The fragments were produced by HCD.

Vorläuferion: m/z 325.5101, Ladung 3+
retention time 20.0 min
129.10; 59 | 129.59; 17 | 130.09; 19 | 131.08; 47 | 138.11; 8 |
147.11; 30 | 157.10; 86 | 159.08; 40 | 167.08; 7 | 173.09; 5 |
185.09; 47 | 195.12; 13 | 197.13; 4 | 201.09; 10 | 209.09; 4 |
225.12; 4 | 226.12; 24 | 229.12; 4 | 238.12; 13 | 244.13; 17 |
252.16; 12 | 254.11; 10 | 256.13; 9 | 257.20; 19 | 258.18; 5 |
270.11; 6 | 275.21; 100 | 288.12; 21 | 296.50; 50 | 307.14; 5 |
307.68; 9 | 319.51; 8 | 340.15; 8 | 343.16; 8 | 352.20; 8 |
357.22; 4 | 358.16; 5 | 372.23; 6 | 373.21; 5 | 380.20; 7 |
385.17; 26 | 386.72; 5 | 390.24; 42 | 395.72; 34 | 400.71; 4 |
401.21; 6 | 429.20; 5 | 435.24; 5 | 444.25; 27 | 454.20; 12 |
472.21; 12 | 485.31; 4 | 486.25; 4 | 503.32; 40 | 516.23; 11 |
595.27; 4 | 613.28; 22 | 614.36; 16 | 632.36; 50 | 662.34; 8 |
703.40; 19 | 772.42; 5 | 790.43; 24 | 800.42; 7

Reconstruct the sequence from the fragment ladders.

In neutral form, the 3+ precursor at m/z 325.5101 has a mass of 973.508 Da.

Series: y; read from: C-terminus; start: water plus a proton (19.018):
y1 147.11: +128.09 = K
y2 275.21: +128.10 = K
y3 390.24: +115.03 = D
y4 503.32: +113.08 = L/I
y5 632.36: +129.04 = E
y6 703.40: +71.04 = A
y7 790.43: +87.03 = S
The whole peptide (MH+) lies 184.09 above the last y ion, matching perhaps P + S (order unknown)

Starting from a proton (1.007), the b series reads from the N-terminus:
b2 185.09: +184.08 = perhaps P + S (order unknown)
b4 343.16: +158.07 = perhaps A + S, or G + T (order unknown)
b5 472.21: +129.05 = E

Reading, N- to C-terminus: (184.08 Da)SAELDKK (unresolved stretches are given as masses). Mass does not tell L from I, so L stands for either.

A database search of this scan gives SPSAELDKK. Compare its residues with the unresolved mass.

SP accounts for the 184.08 gap (calc. 184.085).
Its calculated mass is 973.508 Da, and the precursor gives 973.508.

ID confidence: very strong, 99%
Labelled peaks: y1-H2O at 129.10; y2-NH3²⁺ at 129.59; y1-NH3 at 130.09; internal SA-CO at 131.08; y2²⁺ at 138.11; y1 at 147.11; a2 at 157.10; internal SA at 159.08; b2-H2O at 167.08; internal AE-CO at 173.09; b2 at 185.09; internal AE at 201.09; internal LD at 229.12; internal PSA-H2O at 238.12; a3 at 244.13; y4²⁺ at 252.16; b3-H2O at 254.11; internal PSA at 256.13; y2-H2O at 257.20; y2-NH3 at 258.18; internal SAE-H2O at 270.11; y2 at 275.21; internal SAE at 288.12; y8³⁺ at 296.50; y5-H2O²⁺ at 307.68; precursor-H2O³⁺ at 319.51; internal ELD-H2O at 340.15; b4 at 343.16; y6²⁺ at 352.20; internal LDK at 357.22; internal ELD at 358.16; y3-H2O at 372.23; y3-NH3 at 373.21; internal PSAE at 385.17; y7-H2O²⁺ at 386.72; y3 at 390.24; y7²⁺ at 395.72; internal AELD at 429.20; y8-H2O²⁺ at 435.24; y8²⁺ at 444.25; b5-H2O at 454.20; b5 at 472.21; y4-H2O at 485.31; y4 at 503.32; internal PSAELD at 613.28; y5 at 632.36; y6 at 703.40; y7-H2O at 772.42; y7 at 790.43